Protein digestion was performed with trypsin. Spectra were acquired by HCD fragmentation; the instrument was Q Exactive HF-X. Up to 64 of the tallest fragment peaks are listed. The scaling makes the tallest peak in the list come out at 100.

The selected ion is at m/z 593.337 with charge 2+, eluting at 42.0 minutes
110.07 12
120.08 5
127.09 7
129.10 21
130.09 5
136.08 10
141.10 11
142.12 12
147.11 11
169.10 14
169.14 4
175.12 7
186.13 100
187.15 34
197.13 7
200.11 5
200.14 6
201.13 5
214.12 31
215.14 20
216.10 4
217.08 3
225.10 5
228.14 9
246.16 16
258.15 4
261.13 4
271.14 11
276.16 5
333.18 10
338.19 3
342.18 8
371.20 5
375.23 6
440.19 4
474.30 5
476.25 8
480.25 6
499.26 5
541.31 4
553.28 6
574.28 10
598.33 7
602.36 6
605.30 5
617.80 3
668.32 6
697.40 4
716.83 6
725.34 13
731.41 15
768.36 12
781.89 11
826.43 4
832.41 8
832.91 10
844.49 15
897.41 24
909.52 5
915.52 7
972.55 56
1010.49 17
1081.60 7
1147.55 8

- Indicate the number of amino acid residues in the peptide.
  Peptide length = 11 residues.

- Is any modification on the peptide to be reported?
  Negative.

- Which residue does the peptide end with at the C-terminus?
  Residue: lysine (K).

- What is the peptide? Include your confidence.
  NVGAIEQVVEK
Probability correct: 99%
Other possibilities: none found

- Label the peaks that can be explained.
  y1-H2O (129.10), y1-NH3 (130.09), y1 (147.11), a2 (186.13), b2 (214.12), internal VGA (228.14), y2-H2O (258.15), b3 (271.14), y2 (276.16), b4 (342.18), internal IEQ (371.20), y3 (375.23), y4 (474.30), y5 (602.36), y6 (731.41), y7 (844.49), y8 (915.52), y9 (972.55)

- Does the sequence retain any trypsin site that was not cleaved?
  Zero.

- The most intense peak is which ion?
  You are looking at a2 at m/z 186.13, which corresponds to the first 2 residues (NV), charge 1+, minus CO.

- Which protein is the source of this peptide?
  ATP synthase subunit beta (atpD, A0AB35FWI9, Leuconostoc gelidum), residues 450 to 460 (shared; other genes: 1).

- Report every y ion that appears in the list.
  y1, y2, y3, y4, y5, y6, y7, y8 and y9.